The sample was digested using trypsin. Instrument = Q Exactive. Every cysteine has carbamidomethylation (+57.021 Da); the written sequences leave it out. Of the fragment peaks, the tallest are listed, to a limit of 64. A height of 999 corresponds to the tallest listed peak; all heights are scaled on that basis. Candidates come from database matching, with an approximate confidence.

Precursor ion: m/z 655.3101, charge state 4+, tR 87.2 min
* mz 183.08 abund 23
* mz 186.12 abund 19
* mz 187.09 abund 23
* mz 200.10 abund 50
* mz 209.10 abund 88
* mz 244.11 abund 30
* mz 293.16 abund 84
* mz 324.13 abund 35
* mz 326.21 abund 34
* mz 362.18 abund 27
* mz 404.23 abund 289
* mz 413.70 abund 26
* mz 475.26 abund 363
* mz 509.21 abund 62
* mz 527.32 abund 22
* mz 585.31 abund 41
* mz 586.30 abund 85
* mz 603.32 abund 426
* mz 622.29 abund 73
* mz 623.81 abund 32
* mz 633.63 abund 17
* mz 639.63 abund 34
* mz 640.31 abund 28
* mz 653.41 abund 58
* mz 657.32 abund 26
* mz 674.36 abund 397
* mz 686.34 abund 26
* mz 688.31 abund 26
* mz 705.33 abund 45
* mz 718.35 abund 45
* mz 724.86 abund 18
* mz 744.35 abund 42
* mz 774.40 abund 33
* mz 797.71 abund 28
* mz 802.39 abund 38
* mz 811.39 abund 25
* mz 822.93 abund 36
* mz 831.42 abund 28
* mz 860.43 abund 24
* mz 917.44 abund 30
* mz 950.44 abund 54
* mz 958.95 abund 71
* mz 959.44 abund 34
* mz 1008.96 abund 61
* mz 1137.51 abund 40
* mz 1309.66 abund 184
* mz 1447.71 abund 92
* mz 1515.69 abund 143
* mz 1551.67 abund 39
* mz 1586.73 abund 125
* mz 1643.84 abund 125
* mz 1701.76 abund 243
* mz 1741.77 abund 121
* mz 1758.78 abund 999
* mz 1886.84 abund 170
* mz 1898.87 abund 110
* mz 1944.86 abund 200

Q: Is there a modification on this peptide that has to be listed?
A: No, none.

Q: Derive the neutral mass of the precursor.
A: The expression (m/z − 1.00728) × 4 evaluates to 2617.211 Da.

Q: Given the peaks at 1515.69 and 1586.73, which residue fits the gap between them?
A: The gap comes to 71.04. The residue that fits is alanine (A), residue mass 71.04.

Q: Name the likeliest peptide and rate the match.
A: HADNALTFGPRDGYADGWAQAGTAR (prob. 99%)

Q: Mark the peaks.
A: 404.23 y4, 475.26 y5, 603.32 y6, 674.36 y7, 860.43 y8, 209.10 b2, 324.13 b3, 509.21 b5, 622.29 b6, 362.18 b7^2, 1515.69 b14, 1586.73 b15, 1701.76 b16, 1758.78 b17, 1944.86 b18, 585.31 y6-H2O, 586.30 y6-NH3, 293.16 y6-H2O^2, 705.33 b7-H2O, 1741.77 b17-NH3, 200.10 internal AQ, 244.11 internal GW